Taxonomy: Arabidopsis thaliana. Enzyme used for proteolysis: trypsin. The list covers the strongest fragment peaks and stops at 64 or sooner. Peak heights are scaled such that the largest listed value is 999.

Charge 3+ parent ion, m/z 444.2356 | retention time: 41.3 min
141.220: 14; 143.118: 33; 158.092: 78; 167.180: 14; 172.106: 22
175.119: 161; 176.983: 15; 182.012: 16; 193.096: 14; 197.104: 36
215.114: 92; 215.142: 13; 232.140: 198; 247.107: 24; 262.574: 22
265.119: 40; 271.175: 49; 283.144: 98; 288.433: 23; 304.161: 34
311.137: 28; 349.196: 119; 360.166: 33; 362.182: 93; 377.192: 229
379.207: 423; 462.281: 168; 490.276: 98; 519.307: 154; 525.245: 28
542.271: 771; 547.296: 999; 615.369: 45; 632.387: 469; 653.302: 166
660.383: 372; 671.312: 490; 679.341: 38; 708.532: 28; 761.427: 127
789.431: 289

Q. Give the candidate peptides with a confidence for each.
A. RGYIGLEYFGR (99%)

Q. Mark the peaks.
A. 158.09 -> y1-NH3 | 175.12 -> y1 | 197.10 -> b2-NH3 | 215.11 -> y2-NH3 | 232.14 -> y2 | 283.14 -> internal-YF-CO | 311.14 -> internal-YF | 349.20 -> a3 | 360.17 -> b3-NH3 | 362.18 -> y3-NH3 | 377.19 -> b3 | 379.21 -> y3 | 462.28 -> a4 | 490.28 -> b4 | 525.25 -> y4-NH3 | 542.27 -> y4 | 547.30 -> b5 | 632.39 -> a6 | 653.30 -> y5-H2O | 660.38 -> b6 | 671.31 -> y5 | 761.43 -> a7 | 789.43 -> b7

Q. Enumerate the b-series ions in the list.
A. b3, b4, b5, b6 and b7.

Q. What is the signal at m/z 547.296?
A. The ion b5 accounts for m/z 547.296: the first 5 residues (RGYIG), charge 1+.

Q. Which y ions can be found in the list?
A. y1, y2, y3, y4 and y5.

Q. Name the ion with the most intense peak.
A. The peak at m/z 547.296 is assigned to b5, which represents the first 5 residues (RGYIG), charge 1+.